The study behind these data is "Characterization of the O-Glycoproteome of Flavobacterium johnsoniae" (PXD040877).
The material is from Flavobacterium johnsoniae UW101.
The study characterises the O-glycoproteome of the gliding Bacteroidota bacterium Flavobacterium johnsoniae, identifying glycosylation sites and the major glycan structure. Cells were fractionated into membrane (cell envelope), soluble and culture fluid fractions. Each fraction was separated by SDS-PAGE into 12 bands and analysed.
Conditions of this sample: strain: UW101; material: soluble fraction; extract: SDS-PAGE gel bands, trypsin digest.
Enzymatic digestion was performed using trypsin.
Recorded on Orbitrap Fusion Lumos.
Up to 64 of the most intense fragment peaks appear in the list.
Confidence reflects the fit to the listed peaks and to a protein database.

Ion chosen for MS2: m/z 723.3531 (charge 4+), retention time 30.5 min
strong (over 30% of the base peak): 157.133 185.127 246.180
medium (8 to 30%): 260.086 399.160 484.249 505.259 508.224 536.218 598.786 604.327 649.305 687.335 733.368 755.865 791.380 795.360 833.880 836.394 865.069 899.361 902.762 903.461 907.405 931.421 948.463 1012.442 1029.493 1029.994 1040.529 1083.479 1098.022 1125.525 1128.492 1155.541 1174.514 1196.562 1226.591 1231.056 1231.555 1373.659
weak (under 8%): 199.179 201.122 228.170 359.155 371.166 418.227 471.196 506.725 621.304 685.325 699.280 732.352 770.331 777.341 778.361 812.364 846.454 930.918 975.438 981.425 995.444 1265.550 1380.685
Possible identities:
* ALLSSSHHYAEIAHFADHGIEVSGDVK 99%
Formula: C128H192N36O41
Monoisotopic mass: 2889.4046 Da
Bonds covered: 16 of 26
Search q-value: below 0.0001
Neutral mass: 2889.383 Da
Order taken from the database: A1-L2, S4-H7, Y9-E11, A16-D17, H18-G19, G24-D25, V26-K27
What each peak is: 157.133 = a2 | 246.180 = y2 | 185.127 = b2 | 733.368 = y7 | 1196.562 = b11 | 1040.529 = y10 | 505.259 = y5 | 1226.591 = y12 | 902.762 = y25^3 | 604.327 = y6 | 865.069 = y24^3 | 1373.659 = y13 | 1098.022 = y20^2 | 1029.994 = y19^2 13C | 598.786 = b11^2 | 755.865 = y14^2 | 1029.493 = y19^2 | 399.160 = internal SSSH | 260.086 = internal SGD | 791.380 = y15^2 | 687.335 = y13^2 | 418.227 = y4 | 228.170 = y2-H2O | 359.155 = internal VSGD | 201.122 = internal LS | 846.454 = y8 | 732.352 = y20^3 | 471.196 = internal HFAD | 1380.685 = b13